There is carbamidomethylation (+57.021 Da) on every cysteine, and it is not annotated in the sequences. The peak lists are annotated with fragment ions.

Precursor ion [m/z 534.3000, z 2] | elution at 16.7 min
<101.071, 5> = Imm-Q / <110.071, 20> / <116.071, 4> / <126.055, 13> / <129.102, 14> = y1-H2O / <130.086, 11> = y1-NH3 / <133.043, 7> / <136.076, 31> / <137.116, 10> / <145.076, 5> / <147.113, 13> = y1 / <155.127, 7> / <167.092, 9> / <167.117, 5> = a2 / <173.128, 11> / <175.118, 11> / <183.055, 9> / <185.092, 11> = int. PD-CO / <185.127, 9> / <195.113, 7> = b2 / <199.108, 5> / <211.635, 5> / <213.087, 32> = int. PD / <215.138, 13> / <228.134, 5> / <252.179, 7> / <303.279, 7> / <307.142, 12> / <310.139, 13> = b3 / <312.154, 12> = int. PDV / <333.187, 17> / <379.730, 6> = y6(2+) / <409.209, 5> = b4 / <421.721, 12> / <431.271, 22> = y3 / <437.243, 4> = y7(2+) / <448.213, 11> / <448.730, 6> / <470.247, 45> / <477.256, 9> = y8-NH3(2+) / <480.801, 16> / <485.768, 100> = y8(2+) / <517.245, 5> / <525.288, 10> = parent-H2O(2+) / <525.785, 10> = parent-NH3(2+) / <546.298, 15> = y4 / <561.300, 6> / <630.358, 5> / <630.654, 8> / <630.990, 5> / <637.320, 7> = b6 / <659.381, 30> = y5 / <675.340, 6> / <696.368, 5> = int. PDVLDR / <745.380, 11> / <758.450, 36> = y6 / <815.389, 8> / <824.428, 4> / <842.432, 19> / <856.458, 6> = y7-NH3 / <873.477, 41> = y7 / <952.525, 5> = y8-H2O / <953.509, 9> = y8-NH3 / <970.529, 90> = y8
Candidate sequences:
* PPDVLDRQK (0.90)
PTMs: none | Calculated monoisotopic mass: 1066.5771 Da | Precursor error: +7.8 ppm | Precursor neutral mass: 1066.585 Da | Order not fixed by the main ion series: R7-Q8

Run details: Derived from Homo sapiens. Experimental condition: strain: HEK293; material: cells; extract: total proteome; method: SILAC labelling; fraction: 02. Fragmented by HCD.